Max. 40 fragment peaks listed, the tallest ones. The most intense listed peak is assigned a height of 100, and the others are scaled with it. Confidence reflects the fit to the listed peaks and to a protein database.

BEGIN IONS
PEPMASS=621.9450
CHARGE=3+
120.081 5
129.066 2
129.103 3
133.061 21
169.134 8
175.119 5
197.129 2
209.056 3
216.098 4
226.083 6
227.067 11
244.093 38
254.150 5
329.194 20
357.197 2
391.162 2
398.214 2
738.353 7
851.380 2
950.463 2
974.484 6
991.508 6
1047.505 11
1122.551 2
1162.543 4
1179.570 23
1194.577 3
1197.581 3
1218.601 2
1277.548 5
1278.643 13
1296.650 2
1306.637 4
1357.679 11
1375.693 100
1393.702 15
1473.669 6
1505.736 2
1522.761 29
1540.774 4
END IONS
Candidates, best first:
1) DQFPVGMPRPGGES(ph)PGR (very strong)
Formula: C76H119N24O27PS; Calculated monoisotopic mass: 1862.8135 Da; Mass error: -0.2 ppm; Explained intensity: 75%; Backbone bonds with an ion: 5 of 16; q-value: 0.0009; Source protein: Pre-mRNA polyadenylation factor Fip1 domain-containing protein (A0A913XJD3); Residues whose order the peaks leave open: D1-Q2, P4-V5, G6-S14, P15-G16
Identified fragments: immonium F = 120.08, PV-CO internal = 169.13, y1 = 175.12, PV internal = 197.13, a2 = 216.10, b2-H2O = 226.08, b2-NH3 = 227.07, b2 = 244.09, PVG internal = 254.15, y3 = 329.19, b3 = 391.16, y4-H3PO4 = 398.21, y8-H3PO4 = 738.35, y10-H3PO4 = 991.51, y11-H3PO4 = 1122.55, y12-H3PO4 = 1179.57, y12 = 1277.55, y13-H3PO4 = 1278.64, y14-H3PO4 = 1375.69, y14 = 1473.67, y15-H3PO4 = 1522.76

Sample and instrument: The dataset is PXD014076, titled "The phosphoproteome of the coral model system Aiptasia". This sample is of Exaiptasia diaphana origin. The sample was digested using trypsin. These are deconvoluted peaks, so an ion of higher charge, the precursor included, can appear at its 1+ m/z.